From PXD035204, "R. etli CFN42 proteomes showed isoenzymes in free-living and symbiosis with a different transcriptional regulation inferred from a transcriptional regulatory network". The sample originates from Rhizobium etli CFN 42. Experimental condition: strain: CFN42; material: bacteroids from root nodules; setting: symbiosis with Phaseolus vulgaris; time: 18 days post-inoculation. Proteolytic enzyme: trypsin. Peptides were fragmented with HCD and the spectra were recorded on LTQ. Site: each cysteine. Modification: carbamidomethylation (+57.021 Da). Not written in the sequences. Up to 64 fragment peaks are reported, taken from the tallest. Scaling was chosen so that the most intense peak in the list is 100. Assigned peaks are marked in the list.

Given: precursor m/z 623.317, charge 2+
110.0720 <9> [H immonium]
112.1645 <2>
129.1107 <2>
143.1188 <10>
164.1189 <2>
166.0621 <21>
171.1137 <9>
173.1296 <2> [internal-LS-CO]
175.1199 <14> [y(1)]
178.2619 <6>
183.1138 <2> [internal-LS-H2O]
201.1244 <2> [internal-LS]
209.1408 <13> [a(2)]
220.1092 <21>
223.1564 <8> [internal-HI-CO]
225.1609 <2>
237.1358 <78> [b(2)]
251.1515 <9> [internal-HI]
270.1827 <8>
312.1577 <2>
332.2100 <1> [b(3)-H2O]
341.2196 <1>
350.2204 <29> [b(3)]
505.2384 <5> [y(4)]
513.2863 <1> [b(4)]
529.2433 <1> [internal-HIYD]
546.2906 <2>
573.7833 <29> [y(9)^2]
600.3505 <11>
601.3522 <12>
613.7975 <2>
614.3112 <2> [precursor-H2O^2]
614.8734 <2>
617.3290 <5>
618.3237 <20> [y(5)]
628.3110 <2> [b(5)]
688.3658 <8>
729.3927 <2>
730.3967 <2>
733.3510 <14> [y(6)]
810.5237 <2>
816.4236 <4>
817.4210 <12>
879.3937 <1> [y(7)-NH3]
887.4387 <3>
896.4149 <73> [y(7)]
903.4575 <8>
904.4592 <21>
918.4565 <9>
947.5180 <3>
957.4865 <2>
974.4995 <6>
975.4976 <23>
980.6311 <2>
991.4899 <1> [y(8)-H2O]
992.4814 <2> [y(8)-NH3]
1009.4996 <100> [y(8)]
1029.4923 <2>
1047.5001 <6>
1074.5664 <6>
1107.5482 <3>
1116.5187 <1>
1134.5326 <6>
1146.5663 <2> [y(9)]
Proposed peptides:
1. VHIYDLSQDR | secure, 99%
Modifications: none | Elemental formula: C54H84N16O18 | Monoisotopic mass: 1244.6149 Da | Explained intensity: 63% | Protein match: 3-hydroxybutyryl-CoA dehydrogenase protein (hbdA, Q2K3P4) | Position in protein: 31-40 | Precursor neutral mass: 1244.619 Da
Apparently also in the isolation window: GIVASSEPQSLR (2+), giving 171.1137 is b(2), 270.1827 is b(3), 341.2196 is b(4), 600.3505 is y(5), 729.3927 is y(6), 816.4236 is y(7), 903.4575 is y(8), 974.4995 is y(9)